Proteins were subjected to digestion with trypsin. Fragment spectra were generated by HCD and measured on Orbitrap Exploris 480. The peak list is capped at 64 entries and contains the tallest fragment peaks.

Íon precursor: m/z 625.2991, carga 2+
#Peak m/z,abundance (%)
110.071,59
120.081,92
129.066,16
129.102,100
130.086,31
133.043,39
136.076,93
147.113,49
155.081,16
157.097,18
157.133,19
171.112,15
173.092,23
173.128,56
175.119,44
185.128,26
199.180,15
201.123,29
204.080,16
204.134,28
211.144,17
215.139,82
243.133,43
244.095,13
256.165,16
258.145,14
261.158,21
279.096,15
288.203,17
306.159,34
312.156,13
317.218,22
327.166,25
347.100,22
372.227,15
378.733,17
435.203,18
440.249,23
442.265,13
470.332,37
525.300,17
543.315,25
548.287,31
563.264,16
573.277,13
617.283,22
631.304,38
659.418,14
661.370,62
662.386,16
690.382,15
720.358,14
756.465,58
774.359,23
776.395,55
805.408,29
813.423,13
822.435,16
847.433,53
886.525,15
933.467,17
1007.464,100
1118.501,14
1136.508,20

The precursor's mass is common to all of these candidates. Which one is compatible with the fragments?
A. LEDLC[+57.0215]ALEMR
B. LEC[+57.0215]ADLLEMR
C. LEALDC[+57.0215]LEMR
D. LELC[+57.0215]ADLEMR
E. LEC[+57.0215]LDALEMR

The answer is B, LEC[+57.0215]ADLLEMR. How many b and y ions match? 7 for A, 10 for B, 7 for C, 7 for D and 8 for E.

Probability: 0.99
Interpreted peaks: y1 175.119; y2 306.159; y3 435.203; y4 548.287; y5 661.370; y6 776.395; y7 847.433; y8 1007.464; y9 1136.508; b2 243.133; y9-H2O 1118.501; a2 215.139; C[+57.0215]AD internal 347.100; imm C(cam) 133.043
Likely co-fragmented peptide: KEALTFDQANPTQILGK (3+), giving y1 147.113; y2 204.134; b2 258.145; y3 317.218; b4 442.265; b5 543.315; b6 690.382; y7 756.465; b7 805.408; b8 933.467